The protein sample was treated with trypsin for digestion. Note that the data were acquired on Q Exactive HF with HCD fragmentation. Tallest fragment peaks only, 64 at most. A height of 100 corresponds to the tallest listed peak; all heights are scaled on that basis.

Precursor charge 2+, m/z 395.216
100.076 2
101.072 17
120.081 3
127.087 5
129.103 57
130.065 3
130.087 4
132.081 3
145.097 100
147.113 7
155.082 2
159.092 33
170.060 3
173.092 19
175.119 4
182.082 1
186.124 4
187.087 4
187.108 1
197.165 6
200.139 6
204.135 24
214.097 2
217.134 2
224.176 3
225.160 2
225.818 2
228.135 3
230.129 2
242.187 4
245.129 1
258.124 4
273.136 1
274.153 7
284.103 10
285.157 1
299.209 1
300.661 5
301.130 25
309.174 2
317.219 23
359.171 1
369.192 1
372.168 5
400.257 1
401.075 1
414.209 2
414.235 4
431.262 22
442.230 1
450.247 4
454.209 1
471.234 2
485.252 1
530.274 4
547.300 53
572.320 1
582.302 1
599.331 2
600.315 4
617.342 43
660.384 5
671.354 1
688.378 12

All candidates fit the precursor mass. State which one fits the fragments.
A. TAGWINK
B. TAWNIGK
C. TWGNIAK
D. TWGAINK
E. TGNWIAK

B fits best. The counts of b and y ions that match are 5 for A, 9 for B, 2 for C, 2 for D and 2 for E.

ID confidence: 99%
Matched peaks: y1 147.113, y2 204.135, y3 317.219, y4 431.262, y5 617.342, y5^2 309.174, y6 688.378, b2 173.092, b3 359.171, y1-H2O 129.103, y1-NH3 130.087, y2-H2O 186.124, y2-NH3 187.108, y3-H2O 299.209, y4-NH3 414.235, y5-NH3 600.315, y5-NH3^2 300.661, y6-NH3 671.354, b2-H2O 155.082, a2 145.097, internal-NI-CO 200.139, internal-NI 228.135, internal-AW-CO 230.129, internal-AW 258.124, internal-WN-CO 273.136, internal-NIG 285.157, internal-WN 301.130, internal-AWN 372.168, internal-WNIG 471.234, internal-AWNI 485.252, immonium W 159.092